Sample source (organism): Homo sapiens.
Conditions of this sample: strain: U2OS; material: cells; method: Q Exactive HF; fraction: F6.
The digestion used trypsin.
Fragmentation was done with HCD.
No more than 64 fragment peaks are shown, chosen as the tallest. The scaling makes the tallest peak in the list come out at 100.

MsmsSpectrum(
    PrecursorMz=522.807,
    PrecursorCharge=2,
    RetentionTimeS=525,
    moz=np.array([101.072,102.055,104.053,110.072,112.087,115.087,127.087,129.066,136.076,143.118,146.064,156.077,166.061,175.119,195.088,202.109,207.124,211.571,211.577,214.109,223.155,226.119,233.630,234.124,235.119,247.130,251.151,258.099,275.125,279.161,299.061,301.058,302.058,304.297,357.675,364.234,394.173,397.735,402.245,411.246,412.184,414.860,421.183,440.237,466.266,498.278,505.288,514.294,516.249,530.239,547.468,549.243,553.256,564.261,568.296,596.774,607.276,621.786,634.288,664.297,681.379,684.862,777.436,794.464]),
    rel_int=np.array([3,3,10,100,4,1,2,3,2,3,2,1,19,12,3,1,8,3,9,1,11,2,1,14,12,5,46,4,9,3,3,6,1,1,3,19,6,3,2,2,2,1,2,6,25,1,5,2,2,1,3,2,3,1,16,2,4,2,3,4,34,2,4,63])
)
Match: LHLIQHQR
Confidence in the match: 80%
Lower-ranked matches: IHLIQHQR, 15%
Peak labels (best match):
101.072: Q immonium
110.072: H immonium
112.087: R-NH3 immonium
175.119: y(1)
223.155: a(2)
251.151: b(2)
364.234: b(3)
397.735: y(6)++
440.237: y(3)
466.266: y(7)++
514.294: p-NH3++
568.296: y(4)
681.379: y(5)
777.436: y(6)-NH3
794.464: y(6)